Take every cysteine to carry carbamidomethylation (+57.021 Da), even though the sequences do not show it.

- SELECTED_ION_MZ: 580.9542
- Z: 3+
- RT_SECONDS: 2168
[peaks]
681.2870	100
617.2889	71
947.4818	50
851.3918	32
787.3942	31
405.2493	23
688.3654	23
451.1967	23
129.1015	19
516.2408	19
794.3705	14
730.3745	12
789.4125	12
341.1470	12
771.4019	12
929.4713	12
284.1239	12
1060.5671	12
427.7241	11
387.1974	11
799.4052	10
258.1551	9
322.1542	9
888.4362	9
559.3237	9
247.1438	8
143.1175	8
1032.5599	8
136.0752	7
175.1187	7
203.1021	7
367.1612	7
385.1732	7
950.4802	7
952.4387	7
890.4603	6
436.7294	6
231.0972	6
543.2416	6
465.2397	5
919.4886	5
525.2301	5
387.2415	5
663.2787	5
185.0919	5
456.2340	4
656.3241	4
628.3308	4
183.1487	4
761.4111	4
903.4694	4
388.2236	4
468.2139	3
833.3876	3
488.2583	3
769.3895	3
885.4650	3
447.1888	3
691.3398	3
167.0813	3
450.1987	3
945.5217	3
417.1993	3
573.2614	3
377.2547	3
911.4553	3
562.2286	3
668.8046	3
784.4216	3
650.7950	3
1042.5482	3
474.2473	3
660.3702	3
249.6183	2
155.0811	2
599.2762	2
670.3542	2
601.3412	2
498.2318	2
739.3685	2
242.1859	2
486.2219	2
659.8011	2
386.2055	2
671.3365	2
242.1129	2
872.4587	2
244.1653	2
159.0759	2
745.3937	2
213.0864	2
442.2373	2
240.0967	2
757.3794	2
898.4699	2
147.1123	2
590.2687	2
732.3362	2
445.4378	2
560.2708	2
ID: KLYPGETTGITEEM[Oxidation]R
Est. probability: 99%
Other possibilities: none
Mods: oxidation on M14; Monoisotopic mass: 1739.8400 Da; Precursor error: +0.4 ppm; Cleavages seen: 11 of 14; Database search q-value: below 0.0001; Source protein: Inactive heme oxygenase 2 (KIW84_060302, A0A9D4W1Y8); Taxon: Pisum sativum; Order not fixed by the main ion series: K1-L2, P4-G5, T11-E12
Labelled peaks: y1 = 175.1187; y2 = 322.1542; y3 = 451.1967; y5 = 681.2870; y5²⁺ = 341.1470; y6 = 794.3705; y7 = 851.3918; y8 = 952.4387; y12²⁺ = 668.8046; b2 = 242.1859; b3 = 405.2493; b5 = 559.3237; b6 = 688.3654; b7 = 789.4125; b8 = 890.4603; b9 = 947.4818; b9²⁺ = 474.2473; b10 = 1060.5671; y2-CH4SO = 258.1551; y3-CH4SO = 387.1974; y4-CH4SO = 516.2408; y4-H2O = 562.2286; y5-CH4SO = 617.2889; y5-H2O = 663.2787; y6-CH4SO = 730.3745; y7-CH4SO = 787.3942; y7-H2O = 833.3876; y8-CH4SO = 888.4362; y8-NH3²⁺ = 468.2139; y12-H2O²⁺ = 659.8011; b3-H2O = 387.2415; b3-NH3 = 388.2236; b6-H2O = 670.3542; b6-NH3 = 671.3365; b7-H2O = 771.4019; b7-H2O²⁺ = 386.2055; b8-H2O = 872.4587; b8-H2O²⁺ = 436.7294; b9-H2O = 929.4713; b9-H2O²⁺ = 465.2397; b10-H2O = 1042.5482; a3 = 377.2547; a6 = 660.3702; a9 = 919.4886; internal PG = 155.0811; internal TG = 159.0759; internal TT-H2O = 185.0919; internal TT = 203.1021; internal ET-H2O = 213.0864; internal ET = 231.0972; internal PGE = 284.1239; internal PGET = 385.1732; internal YPGE = 447.1888; internal PGETT = 486.2219; internal PGETTG = 543.2416; imm. Y = 136.0752

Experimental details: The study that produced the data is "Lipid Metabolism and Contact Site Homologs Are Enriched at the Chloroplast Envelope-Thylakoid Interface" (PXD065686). The sample derives from Lathyrus oleraceus. Digestion was done with trypsin. The mass spectrometer used for acquisition was Orbitrap Eclipse.